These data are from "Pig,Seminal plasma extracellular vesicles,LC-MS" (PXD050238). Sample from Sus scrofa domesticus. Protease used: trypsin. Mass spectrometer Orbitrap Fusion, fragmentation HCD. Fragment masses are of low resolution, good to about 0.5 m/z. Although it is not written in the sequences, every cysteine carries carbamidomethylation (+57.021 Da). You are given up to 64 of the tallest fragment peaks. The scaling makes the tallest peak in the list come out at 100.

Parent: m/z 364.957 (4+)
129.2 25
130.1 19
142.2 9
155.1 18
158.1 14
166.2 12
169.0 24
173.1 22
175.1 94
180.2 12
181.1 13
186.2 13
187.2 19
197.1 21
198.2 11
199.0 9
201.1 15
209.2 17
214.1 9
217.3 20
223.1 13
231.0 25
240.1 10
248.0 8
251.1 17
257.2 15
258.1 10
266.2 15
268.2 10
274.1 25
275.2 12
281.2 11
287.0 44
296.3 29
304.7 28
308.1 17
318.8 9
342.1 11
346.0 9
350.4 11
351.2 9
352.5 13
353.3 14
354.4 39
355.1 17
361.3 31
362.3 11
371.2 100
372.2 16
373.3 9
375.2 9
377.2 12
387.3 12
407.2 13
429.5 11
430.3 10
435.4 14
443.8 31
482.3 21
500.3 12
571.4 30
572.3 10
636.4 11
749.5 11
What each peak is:
175.1 y1
266.2 b2
274.1 y2
318.8 b5^2
371.2 y3
372.2 y3 isotope
375.2 b6^2
377.2 b3-H2O
443.8 b7^2
500.3 y4
571.4 y5
572.3 y5 isotope
636.4 b5
749.5 b6
Best candidate: HKEQLLHAEPVR
Confidence: 99%
Other possibilities: -
Molecular formula: C64H105N21O18
Bonds covered: 8 of 11
Measured neutral mass: 1455.799 Da
Order not fixed by the main ion series: H1-K2, E3-L5